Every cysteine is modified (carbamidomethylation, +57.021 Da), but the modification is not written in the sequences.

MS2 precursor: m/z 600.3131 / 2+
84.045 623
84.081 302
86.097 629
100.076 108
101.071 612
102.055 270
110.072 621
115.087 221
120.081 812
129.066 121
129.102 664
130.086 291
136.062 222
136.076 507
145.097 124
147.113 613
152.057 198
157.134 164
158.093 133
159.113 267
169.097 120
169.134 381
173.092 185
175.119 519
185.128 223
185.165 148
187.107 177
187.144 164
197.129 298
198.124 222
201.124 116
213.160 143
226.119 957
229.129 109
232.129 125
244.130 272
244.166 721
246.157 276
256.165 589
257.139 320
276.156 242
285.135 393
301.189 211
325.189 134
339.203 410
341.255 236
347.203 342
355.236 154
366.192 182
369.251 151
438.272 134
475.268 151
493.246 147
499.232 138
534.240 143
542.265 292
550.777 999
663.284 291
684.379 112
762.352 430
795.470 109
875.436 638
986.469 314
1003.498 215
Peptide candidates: {"VPQLVEEEEK": "firm"}
Modifications: none
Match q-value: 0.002
Source protein: Probable coatomer subunit gamma (copg-1, Q22498)
Location: 589-598
Species: Caenorhabditis elegans
Peak annotations:
| m/z | ion |
|---|---|
| 84.05 | Imm-E-H2O |
| 84.08 | Imm-K-NH3 |
| 86.10 | Imm-L/I |
| 101.07 | Imm-Q |
| 102.06 | Imm-E |
| 129.10 | y1-H2O |
| 130.09 | y1-NH3 |
| 147.11 | y1 |
| 169.13 | a2 |
| 197.13 | b2 |
| 276.16 | y2 |
| 325.19 | b3 |
| 339.20 | int PQL |
| 438.27 | b4 |
| 493.25 | y8-H2O^2 |
| 534.24 | y4 |
| 542.27 | y9-NH3^2 |
| 550.78 | y9^2 |
| 663.28 | y5 |
| 762.35 | y6 |
| 875.44 | y7 |
| 986.47 | y8-NH3 |
| 1003.50 | y8 |

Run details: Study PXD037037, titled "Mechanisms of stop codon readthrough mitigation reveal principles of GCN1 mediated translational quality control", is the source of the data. The study's record names Caenorhabditis elegans and Homo sapiens. Digested with trypsin. Spectra were acquired by HCD fragmentation; the instrument was Q Exactive HF.